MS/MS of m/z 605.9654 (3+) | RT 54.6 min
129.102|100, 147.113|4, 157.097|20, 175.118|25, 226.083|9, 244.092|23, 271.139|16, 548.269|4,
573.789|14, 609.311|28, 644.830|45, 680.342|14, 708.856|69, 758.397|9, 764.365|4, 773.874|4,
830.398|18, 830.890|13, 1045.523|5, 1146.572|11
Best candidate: GVNEGAAATDEEKQQIR
Chance of being right: 0.99
Close rivals: nothing close
Molecular formula: C73H122N24O30
Precursor mass error: -0.8 ppm
Share of listed intensity explained: 92%
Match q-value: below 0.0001
Protein: Periplasmic chaperone PpiD (PP_2304, Q88KI6)
Residues: 579-595
Order not shown by the fragments: G1-V2, D10-I16
Fragment assignments: 129.102 is a2 | 157.097 is b2 | 175.118 is y1 | 226.083 is internal NE-18 | 244.092 is internal NE | 271.139 is b3 | 573.789 is y9(2+) | 609.311 is y10(2+) | 644.830 is y11(2+) | 680.342 is y12(2+) | 708.856 is y13(2+) | 764.365 is y14-18(2+) | 830.398 is y15(2+) | 1045.523 is y8 | 1146.572 is y9

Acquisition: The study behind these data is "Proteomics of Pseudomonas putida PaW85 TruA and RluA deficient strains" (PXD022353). Species sampled: Pseudomonas putida KT2440. Conditions of this sample: strain: PaW85 (KT2440 isogenic); material: whole cells; genotype: truA deletion; medium: M9 glucose + casamino acids; time: mid-log phase. Peptides were produced with trypsin as the protease. The experiment used LTQ Orbitrap XL as its mass spectrometer.